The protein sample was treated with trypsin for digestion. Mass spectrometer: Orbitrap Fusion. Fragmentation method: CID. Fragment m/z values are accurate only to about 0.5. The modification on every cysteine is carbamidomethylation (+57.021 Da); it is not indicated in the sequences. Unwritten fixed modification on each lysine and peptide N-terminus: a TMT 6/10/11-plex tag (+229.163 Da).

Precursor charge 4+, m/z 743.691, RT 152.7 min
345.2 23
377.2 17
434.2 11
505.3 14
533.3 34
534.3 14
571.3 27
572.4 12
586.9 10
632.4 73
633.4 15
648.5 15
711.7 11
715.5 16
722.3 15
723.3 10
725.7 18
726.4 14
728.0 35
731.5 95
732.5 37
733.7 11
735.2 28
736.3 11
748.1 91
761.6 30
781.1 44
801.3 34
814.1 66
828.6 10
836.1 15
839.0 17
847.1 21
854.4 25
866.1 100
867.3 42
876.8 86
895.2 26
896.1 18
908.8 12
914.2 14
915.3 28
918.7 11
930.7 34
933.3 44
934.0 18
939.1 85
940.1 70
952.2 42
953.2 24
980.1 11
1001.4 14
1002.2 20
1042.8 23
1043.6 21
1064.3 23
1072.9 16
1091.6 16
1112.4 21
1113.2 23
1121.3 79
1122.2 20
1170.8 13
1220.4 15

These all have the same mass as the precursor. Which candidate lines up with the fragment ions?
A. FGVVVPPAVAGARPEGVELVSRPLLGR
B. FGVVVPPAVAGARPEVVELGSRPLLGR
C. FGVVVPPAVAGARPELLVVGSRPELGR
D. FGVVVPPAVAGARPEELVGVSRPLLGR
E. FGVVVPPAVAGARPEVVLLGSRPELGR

Option C. b and y ions with a match: 27 for A, 27 for B, 30 for C, 26 for D and 27 for E.

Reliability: confident, 99%
Peak annotations:
y3	345.2
y5	571.3
y14^2	761.6
y18^2	939.1
y21^2	1072.9
y22^2	1121.3
y22^3	748.1
y23^2	1170.8
y23^3	781.1
y24^2	1220.4
y24^3	814.1
b1	377.2
b2	434.2
b3	533.3
b4	632.4
b5	731.5
b6	828.6
b15^2	839.0
b17^2	952.2
b22^3	801.3
b24^3	876.8
b26^3	933.3
y8-NH3	854.4
a3	505.3
y26^3 or y16-H2O^2	866.1
b3 iso1	534.3
y5 iso1	572.4
b4 iso1	633.4
b5 iso1	732.5